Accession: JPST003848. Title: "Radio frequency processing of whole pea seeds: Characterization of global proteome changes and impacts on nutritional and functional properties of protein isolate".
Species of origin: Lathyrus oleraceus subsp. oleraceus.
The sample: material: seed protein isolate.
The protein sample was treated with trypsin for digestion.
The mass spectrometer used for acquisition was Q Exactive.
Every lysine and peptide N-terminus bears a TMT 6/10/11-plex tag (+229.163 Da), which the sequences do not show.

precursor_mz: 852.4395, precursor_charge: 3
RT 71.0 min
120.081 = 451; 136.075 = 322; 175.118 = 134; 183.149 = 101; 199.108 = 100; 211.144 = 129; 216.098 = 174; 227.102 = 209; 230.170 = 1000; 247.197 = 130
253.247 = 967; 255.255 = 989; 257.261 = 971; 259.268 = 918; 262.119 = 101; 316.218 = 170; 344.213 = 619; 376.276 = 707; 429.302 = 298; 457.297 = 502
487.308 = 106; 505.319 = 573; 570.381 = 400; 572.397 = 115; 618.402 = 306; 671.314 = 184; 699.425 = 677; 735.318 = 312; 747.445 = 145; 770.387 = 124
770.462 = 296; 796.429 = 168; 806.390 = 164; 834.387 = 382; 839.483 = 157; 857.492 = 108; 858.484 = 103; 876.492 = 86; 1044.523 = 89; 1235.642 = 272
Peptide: M(+15.99)DENVPLVIPEVNPEAM(+15.99)AGIR
Assignment confidence: low, 60%
Neutral mass: 2554.297 Da
Marked peaks: 175.12 = y1, 735.32 = b4, 834.39 = b5, 1044.52 = b7, 796.43 = y8-CH4SO, 1235.64 = y12-CH4SO, 770.39 = b5-CH4SO, 806.39 = a5, 230.17 = cleaved tag